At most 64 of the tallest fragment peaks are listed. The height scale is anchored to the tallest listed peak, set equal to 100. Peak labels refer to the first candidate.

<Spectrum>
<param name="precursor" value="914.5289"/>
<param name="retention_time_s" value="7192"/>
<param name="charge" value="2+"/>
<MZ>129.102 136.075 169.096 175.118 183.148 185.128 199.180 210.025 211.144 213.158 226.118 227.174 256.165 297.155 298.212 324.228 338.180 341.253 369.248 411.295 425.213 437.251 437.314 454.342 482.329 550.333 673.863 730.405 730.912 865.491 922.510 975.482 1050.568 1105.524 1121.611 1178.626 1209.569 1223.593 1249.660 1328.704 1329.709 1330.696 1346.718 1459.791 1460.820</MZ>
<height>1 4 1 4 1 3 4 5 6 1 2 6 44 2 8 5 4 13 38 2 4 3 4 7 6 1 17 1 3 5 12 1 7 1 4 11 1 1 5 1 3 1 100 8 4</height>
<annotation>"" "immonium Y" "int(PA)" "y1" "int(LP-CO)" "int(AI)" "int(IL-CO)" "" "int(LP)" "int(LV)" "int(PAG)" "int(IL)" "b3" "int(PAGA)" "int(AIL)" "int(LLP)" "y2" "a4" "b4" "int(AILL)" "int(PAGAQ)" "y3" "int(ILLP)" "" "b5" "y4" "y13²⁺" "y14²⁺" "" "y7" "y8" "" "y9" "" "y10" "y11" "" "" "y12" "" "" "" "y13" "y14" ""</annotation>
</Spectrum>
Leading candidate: AAILLPAGAQGPAFLVYR
Confidence in the match: 0.99
PTMs: none | Calculated monoisotopic mass: 1827.0407 Da | Intensity explained: 92% | Bonds covered: 13 of 17 | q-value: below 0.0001 | Order not fixed by the main ion series: A1-I3, P12-F14

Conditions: The sample analysed here came from Pseudomonas aeruginosa PAO1. The study asks how Pseudomonas aeruginosa changes its proteome when it senses siderophores made by other microbes (xenosiderophores). PAO1 was grown under iron starvation with or without different xenosiderophores, and cell lysates were analysed by shotgun proteomics in biological triplicates. The digest was prepared with trypsin. Which instrument? Q Exactive.